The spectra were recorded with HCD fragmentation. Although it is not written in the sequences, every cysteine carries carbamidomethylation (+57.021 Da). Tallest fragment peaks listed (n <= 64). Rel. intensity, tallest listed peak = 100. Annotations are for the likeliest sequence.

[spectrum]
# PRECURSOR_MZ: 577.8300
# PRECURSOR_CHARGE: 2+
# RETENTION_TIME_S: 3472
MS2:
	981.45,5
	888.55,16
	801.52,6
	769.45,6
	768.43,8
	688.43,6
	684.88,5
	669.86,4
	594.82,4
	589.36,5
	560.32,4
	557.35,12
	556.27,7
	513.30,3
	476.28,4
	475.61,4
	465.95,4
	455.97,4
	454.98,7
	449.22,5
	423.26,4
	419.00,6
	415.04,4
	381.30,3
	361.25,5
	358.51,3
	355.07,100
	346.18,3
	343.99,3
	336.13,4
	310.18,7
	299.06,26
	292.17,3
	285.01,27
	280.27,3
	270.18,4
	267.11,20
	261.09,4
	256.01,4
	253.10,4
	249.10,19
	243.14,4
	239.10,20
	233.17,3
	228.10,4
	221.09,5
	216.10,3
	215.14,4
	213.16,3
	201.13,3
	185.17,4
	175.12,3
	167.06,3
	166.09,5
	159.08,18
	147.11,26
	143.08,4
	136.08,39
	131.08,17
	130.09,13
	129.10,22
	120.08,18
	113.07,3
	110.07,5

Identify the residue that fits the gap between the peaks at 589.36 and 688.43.
A difference of 99.07 is observed; it matches valine (V), residue mass 99.07.

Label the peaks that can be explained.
{"H immonium": 110.07, "y1-H2O": 129.10, "y1-NH3": 130.09, "y1": 147.11, "b2-H2O": 249.10, "b2": 267.11, "b3-H2O": 336.13, "y3": 361.25, "b4-H2O": 449.22, "y4": 476.28, "y9(2+)": 513.30, "y5": 589.36, "y6": 688.43, "y7": 801.52, "y8": 888.55}

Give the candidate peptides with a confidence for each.
EHSLVIDTLK
ID confidence: high
Also possible: none found

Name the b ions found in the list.
b2.

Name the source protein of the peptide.
Prefoldin subunit 2 (PFDN2, Q9UHV9), residues 53 to 62.

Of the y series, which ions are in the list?
y1, y3, y4, y5, y6, y7, y8 and y9.

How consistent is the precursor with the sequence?
The calculated m/z equals 577.8244; accordingly, the error equals +9.7 ppm.